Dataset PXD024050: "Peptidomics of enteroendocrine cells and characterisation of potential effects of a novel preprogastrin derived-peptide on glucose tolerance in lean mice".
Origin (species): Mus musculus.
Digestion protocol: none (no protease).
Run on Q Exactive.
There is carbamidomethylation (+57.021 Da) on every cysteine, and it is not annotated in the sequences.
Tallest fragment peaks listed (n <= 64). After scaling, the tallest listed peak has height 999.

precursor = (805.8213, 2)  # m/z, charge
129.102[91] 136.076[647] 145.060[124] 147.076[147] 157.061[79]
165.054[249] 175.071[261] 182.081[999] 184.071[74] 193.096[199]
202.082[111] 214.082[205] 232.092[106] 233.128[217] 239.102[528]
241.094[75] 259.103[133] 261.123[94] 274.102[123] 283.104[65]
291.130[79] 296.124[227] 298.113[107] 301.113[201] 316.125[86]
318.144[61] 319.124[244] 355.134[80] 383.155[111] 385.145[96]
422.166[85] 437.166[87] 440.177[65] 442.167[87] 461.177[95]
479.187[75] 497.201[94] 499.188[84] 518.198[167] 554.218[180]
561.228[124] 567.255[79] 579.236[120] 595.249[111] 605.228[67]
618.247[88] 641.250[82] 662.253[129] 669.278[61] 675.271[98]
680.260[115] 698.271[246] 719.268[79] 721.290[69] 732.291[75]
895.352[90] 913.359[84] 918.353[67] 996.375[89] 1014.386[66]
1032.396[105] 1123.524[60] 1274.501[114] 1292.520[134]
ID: SSGSPYGGGYGSGGGSGGY
Certainty: near certain, 99%
Not ruled out: none in contention
PTMs: none
Chemical formula: C67H91N19O28
Monoisotopic mass: 1609.6281 Da
Precursor error: -0.0 ppm
Cleavages seen: 14 of 18
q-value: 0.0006
Observed mass: 1609.628 Da
Residues the ladder does not order: P5-Y6, G9-Y10
Fragment assignments: y1 (182.081); imm. Y (136.076); y2 (239.102); b2 (175.071); y9 (698.271); b4 (319.124); y3 (296.124); PY-CO internal (233.128); b3-H2O (214.082); b4-H2O (301.113); y7 (554.218); a2 (147.076); y15 (1292.520); GSGG internal (259.103); SG internal (145.060); b6-H2O (561.228); b6 (579.236); y9-H2O (680.260); y15-H2O (1274.501); y4 (383.155); GSG internal (202.082); PYGGGY internal (595.249); b3 (232.092); y13 (1032.396); b8-H2O (675.271); y6 (497.201); PY internal (261.123); b10-H2O (895.352); b7-H2O (618.247); y5-H2O (422.166); b10 (913.359); y8 (641.250); a4 (291.130); b2-H2O (157.061); b9-H2O (732.291); y6-H2O (479.187); GSG-H2O internal (184.071); y11 (918.353); y13-H2O (1014.386); y5 (440.177); PYG internal (318.144)